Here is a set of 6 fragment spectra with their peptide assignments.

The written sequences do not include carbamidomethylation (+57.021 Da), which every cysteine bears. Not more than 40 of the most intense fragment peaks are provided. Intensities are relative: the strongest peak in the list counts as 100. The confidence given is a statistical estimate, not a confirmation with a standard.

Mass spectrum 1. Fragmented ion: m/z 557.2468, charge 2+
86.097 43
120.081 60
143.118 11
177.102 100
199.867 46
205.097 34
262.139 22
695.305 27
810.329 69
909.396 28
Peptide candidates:
  GFVDCSSVDK | 90%
Formula: C46H72N12O18S | Theoretical neutral mass: 1112.4808 Da | Taxon: Rattus norvegicus
Annotated peaks: 120.081 = imm F; 177.102 = a2; 205.097 = b2; 262.139 = y2; 695.305 = y6; 810.329 = y7; 909.396 = y8

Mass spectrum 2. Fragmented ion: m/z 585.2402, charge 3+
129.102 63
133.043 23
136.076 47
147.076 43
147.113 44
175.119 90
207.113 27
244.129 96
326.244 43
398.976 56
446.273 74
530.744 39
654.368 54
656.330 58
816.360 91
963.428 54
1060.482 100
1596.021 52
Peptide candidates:
  NCCSATPFCNMVHR | 90%
Formula: C69H108N24O22S4 | Theoretical neutral mass: 1752.6953 Da
Annotated peaks: 133.043 = imm C(cam); 175.119 = y1; 530.744 = y8^2; 656.330 = y5; 816.360 = y6; 963.428 = y7; 1060.482 = y8

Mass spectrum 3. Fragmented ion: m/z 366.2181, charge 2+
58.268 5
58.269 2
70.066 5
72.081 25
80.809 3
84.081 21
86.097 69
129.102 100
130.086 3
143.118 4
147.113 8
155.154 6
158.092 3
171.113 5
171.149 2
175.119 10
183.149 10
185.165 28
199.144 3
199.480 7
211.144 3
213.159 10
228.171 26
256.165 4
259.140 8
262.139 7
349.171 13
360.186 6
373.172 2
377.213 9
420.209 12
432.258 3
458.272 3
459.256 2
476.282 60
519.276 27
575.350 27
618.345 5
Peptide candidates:
  IVVASDK | 99%
Formula: C32H58N8O11 | Theoretical neutral mass: 730.4225 Da
Annotated peaks: 72.081 = imm V; 84.081 = imm K-NH3; 86.097 = imm L/I; 129.102 = y1-H2O; 130.086 = y1-NH3; 147.113 = y1; 185.165 = a2; 213.159 = b2; 262.139 = y2; 349.171 = y3; 373.172 = int(VASD); 420.209 = y4; 519.276 = y5; 618.345 = y6

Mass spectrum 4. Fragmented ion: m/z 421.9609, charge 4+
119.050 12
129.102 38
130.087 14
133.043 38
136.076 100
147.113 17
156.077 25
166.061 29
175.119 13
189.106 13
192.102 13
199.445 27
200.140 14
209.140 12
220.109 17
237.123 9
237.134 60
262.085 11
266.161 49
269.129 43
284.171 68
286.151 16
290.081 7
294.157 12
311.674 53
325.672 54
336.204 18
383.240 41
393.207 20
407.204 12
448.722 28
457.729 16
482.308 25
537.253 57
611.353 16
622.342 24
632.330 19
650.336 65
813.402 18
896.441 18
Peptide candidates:
  ERHNLYTCEVVHK | 99%
Formula: C72H113N23O22S | Theoretical neutral mass: 1683.8151 Da | Taxon: Rattus norvegicus
Annotated peaks: 129.102 = y1-H2O; 130.087 = y1-NH3; 133.043 = imm C(cam); 136.076 = imm Y; 147.113 = y1; 209.140 = int(VH-CO); 237.134 = int(VH); 262.085 = int(TC); 266.161 = y2-H2O; 269.129 = b4^2; 284.171 = y2; 286.151 = b2; 290.081 = int(CE); 325.672 = b5^2; 336.204 = int(VVH); 383.240 = y3; 407.204 = b6^2; 448.722 = b7-H2O^2; 457.729 = b7^2; 482.308 = y4; 537.253 = b4; 611.353 = y5; 622.342 = a5; 632.330 = b5-H2O; 650.336 = b5; 813.402 = b6; 896.441 = b7-H2O

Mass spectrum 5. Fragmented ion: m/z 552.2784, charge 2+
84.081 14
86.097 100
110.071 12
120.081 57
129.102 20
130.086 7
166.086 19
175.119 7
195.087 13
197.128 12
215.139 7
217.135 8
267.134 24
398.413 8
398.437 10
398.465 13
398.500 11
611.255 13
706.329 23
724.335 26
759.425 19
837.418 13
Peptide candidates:
  GHGAGGSSILTF | 90%
Formula: C48H74N14O16 | Theoretical neutral mass: 1102.5407 Da
Annotated peaks: 86.097 = imm L/I; 110.071 = imm H; 120.081 = imm F; 166.086 = y1; 195.087 = b2; 197.128 = int(LT-H2O); 215.139 = int(LT); 267.134 = y2; 611.255 = b8; 706.329 = b9-H2O; 724.335 = b9; 837.418 = b10

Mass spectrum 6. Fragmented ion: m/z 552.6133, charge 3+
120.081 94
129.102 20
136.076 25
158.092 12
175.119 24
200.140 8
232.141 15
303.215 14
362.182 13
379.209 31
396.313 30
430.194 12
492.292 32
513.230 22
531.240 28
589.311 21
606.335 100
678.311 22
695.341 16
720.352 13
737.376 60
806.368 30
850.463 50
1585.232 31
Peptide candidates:
  KDGETFQLMNLFGR | 99%
Formula: C73H114N20O22S | Theoretical neutral mass: 1654.8137 Da | Taxon: Rattus norvegicus
Annotated peaks: 120.081 = imm F; 158.092 = y1-NH3; 175.119 = y1; 232.141 = y2; 362.182 = y3-NH3; 379.209 = y3; 430.194 = b4; 492.292 = y4; 513.230 = b5-H2O; 531.240 = b5; 589.311 = y5-NH3; 606.335 = y5; 678.311 = b6; 720.352 = y6-NH3; 737.376 = y6; 806.368 = b7; 850.463 = y7

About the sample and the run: Sampled organism(s): Rattus norvegicus. enzyme=trypsin.